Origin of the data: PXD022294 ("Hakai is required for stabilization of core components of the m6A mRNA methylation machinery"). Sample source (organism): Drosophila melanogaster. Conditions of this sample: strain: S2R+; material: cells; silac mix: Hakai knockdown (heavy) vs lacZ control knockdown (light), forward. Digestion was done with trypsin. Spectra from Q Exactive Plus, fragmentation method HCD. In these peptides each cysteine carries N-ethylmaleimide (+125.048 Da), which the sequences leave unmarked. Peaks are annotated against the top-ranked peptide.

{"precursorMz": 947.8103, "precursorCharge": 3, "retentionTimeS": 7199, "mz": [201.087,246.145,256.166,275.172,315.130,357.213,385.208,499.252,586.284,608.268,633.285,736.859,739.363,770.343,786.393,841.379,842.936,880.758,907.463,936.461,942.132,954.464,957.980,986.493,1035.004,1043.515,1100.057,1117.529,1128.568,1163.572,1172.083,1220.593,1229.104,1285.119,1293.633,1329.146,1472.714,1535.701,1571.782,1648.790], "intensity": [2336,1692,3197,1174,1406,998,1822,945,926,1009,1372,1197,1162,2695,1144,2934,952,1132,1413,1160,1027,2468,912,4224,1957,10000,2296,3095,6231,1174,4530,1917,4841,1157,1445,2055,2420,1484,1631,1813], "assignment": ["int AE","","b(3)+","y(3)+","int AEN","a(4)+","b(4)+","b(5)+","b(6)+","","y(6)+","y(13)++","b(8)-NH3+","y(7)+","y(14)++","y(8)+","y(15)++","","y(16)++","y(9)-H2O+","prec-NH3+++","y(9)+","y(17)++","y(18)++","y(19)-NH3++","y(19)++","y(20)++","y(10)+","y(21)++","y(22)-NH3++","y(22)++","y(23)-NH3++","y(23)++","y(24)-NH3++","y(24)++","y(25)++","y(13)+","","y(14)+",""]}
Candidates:
* ALAENSGINGTEIVNQLYLAHNN(deam)EAGK (50%)
* ALAENSGINGTEIVNQLYLAHN(deam)NEAGK (50%)
Protein match: T-complex protein 1 subunit theta (CCT8, Q7K3J0)
Observed mass: 2840.409 Da